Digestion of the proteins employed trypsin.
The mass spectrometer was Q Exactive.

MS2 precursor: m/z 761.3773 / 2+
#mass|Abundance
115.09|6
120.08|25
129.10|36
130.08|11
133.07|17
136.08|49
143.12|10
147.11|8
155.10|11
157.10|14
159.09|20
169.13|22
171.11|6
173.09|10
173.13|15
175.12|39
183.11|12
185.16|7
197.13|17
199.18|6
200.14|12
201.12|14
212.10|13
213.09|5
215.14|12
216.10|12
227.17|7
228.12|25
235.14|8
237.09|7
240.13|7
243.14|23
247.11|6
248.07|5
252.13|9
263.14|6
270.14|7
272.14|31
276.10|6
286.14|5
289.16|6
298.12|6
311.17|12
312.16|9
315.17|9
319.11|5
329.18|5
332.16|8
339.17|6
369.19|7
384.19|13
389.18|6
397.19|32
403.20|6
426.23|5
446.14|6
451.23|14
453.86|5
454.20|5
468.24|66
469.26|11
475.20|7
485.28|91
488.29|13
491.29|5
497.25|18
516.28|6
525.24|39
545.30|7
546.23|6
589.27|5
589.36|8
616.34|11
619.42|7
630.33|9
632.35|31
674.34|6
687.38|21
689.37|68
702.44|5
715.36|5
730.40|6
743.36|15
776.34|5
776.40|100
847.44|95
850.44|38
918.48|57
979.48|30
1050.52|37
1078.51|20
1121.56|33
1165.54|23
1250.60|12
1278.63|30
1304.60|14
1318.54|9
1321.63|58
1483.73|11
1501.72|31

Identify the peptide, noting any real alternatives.
TGLEAAEYAAELQR 0.85; alternatively something else 0.15

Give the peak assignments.
- immonium Y, 136.08
- y1+, 175.12
- y4+, 545.30
- y5+, 616.34
- y6+, 687.38
- y7+, 850.44
- y8+, 979.48
- y9+, 1050.52
- y10+, 1121.56
- y11+, 1250.60